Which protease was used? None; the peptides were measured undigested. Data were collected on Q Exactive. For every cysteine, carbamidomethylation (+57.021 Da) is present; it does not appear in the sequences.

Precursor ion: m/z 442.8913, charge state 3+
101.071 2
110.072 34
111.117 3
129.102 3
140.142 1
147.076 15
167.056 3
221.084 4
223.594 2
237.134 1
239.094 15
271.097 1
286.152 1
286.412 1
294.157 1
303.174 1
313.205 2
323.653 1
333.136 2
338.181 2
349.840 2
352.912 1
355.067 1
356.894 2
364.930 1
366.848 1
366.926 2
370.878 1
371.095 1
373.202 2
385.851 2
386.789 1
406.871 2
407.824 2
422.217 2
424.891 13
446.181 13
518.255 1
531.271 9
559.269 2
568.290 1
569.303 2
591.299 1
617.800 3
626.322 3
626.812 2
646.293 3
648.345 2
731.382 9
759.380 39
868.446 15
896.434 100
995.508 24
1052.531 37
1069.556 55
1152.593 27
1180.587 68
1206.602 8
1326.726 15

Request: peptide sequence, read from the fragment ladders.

The precursor m/z of 442.8913 at charge 3+ translates to a neutral mass of 1325.652 Da.

Series: b; read from: N-terminus; start: a proton (1.007):
b2 286.152: +285.145 = possibly E + R, or V + W (order not shown)
b3 446.181: +160.029 = C(+57.02)
b4 559.269: +113.088 = L/I
b5 646.293: +87.024 = S
b6 759.380: +113.087 = L/I
b7 896.434: +137.054 = H
b8 995.508: +99.074 = V
b9 1052.531: +57.023 = G
b10 1180.587: +128.056 = Q
(MH+ - H2O) less the final b ion: 128.06 = possibly Q, or A + G (order not shown)

These steps get as far as [285.145 Da]CLSLHVGQ[128.06 Da], leaving the gaps open. Each L may be isoleucine.

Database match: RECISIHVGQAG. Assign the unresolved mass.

The gap of 285.145 is RE, calculated 285.144.
The gap of 128.06 is AG, calculated 128.059.
Whole peptide: calculated 1325.651 Da, measured 1325.652.

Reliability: confident, 99%
Interpreted peaks: 147.076 y2; 568.290 y6; 286.152 b2; 446.181 b3; 223.594 b3++; 559.269 b4; 646.293 b5; 323.653 b5++; 759.380 b6; 896.434 b7; 995.508 b8; 1052.531 b9; 1180.587 b10; 626.322 b11++; 518.255 b9-NH3++; 617.800 b11-NH3++; 531.271 a4; 731.382 a6; 868.446 a7; 1152.593 a10; 237.134 internal HV; 294.157 internal HVG; 338.181 internal SIH; 422.217 internal HVGQ; 101.071 Imm-Q; 110.072 Imm-H